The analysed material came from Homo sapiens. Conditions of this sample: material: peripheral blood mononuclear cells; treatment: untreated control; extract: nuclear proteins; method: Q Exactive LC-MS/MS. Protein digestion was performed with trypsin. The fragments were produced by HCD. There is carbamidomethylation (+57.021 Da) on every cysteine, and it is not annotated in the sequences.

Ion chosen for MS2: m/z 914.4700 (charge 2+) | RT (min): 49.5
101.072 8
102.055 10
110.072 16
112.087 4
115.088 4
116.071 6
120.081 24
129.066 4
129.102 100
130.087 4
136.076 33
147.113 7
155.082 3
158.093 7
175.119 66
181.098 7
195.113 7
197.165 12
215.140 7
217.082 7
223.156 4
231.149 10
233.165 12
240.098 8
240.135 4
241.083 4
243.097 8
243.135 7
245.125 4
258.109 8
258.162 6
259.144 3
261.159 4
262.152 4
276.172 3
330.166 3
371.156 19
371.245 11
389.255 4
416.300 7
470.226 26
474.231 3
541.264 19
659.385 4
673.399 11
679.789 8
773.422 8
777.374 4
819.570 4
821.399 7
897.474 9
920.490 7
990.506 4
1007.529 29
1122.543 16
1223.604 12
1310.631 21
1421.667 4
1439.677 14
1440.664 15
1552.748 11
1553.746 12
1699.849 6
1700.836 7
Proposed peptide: KFLESTDSFNNELKR 0.99
Modified residues: none; Formula: C80H126N22O27; Bond coverage: 12 of 14; Residues the ladder does not order: N11-E12, L13-K14
Peak labels: {"175.12": "y1", "416.30": "y3", "659.39": "y5", "773.42": "y6", "920.49": "y7", "1007.53": "y8", "1122.54": "y9", "1223.60": "y10", "1310.63": "y11", "1439.68": "y12", "1552.75": "y13", "1699.85": "y14", "276.17": "b2", "389.26": "b3", "821.40": "b7", "158.09": "y1-NH3", "990.51": "y8-NH3", "1421.67": "y12-H2O", "258.16": "b2-H2O", "259.14": "b2-NH3", "371.25": "b3-H2O", "330.17": "internal LES", "102.06": "Imm-E", "112.09": "Imm-R-NH3", "120.08": "Imm-F", "1553.75": "y13 13C"}